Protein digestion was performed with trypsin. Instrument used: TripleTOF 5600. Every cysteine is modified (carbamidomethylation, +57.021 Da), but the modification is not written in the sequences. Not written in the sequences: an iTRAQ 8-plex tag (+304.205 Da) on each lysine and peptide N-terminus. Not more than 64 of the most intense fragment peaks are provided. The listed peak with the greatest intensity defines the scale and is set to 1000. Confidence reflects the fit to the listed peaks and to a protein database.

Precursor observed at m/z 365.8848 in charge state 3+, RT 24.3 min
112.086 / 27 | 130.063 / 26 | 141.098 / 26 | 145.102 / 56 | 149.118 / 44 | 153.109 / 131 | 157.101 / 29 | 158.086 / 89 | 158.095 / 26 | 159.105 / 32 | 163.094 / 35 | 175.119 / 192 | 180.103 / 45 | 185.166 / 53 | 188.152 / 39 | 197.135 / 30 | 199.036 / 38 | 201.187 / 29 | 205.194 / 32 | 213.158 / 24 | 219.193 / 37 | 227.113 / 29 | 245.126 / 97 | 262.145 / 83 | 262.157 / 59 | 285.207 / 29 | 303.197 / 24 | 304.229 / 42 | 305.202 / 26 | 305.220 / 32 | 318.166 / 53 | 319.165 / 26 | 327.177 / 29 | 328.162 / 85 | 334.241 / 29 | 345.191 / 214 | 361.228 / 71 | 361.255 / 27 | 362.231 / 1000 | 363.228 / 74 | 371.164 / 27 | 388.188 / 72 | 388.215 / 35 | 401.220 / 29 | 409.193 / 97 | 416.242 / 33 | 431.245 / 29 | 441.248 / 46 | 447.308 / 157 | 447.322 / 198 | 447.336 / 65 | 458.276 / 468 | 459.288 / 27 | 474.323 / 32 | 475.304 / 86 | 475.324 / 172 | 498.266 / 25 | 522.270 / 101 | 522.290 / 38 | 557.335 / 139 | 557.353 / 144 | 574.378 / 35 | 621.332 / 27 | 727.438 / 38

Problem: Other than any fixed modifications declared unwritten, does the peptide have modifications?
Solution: Yes. To report: oxidation on M5.

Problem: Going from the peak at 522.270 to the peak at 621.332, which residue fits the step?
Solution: The observed gap, 99.062, agrees with the residue mass of valine (V), 99.068.

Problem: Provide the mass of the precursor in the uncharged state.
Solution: By the relation M = (m/z − 1.00728) × 3, M is 1094.633 Da.

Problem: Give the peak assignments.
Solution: immonium R-NH3 112.09; y1-NH3 158.10; y1 175.12; y2-NH3 245.13; a1 334.24; y3-CH4SO 345.19; b1 362.23; y3 409.19; a2 447.32; y4-CH4SO 458.28; b2 475.32; y4 522.27; b3 574.38; y5 621.33

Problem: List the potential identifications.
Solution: GLVLM(ox)SR
Chance of being right: 95%